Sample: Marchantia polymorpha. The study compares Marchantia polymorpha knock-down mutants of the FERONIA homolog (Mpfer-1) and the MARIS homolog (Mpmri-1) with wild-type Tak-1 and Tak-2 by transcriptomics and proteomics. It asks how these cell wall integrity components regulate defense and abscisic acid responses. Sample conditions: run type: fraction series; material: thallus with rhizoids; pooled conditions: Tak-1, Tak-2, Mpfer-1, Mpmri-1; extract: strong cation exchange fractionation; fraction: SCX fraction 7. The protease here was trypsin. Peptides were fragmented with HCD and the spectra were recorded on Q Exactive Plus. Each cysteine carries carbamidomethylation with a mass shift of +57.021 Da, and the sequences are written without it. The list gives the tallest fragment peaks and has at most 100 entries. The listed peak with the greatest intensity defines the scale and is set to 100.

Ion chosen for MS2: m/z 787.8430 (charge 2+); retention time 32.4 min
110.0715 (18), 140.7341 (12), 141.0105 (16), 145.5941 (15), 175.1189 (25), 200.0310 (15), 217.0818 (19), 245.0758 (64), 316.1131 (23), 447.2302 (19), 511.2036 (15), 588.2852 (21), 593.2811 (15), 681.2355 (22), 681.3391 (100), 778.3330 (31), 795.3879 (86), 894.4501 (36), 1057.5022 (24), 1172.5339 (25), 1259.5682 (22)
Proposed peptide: DEASDYVNPHNSAR, 99%
Formula: C64H95N21O26
Calculated mass: 1573.6757 Da
Error: -2.7 ppm
From protein: SCP domain-containing protein (AXG93_406s1220, A0A176VBE3)
Location: 63-76
Protein's organism: Marchantia polymorpha
Peptide ends: one end was not made by the enzyme
Order not fixed by the main ion series: D1-E2, P9-H10, N11-A13
Annotation: 110.0715 [immonium H]; 175.1189 [y1]; 217.0818 [a2]; 245.0758 [b2]; 316.1131 [b3]; 447.2302 [y4]; 681.2355 [b6]; 681.3391 [y6]; 795.3879 [y7]; 894.4501 [y8]; 1057.5022 [y9]; 1172.5339 [y10]; 1259.5682 [y11]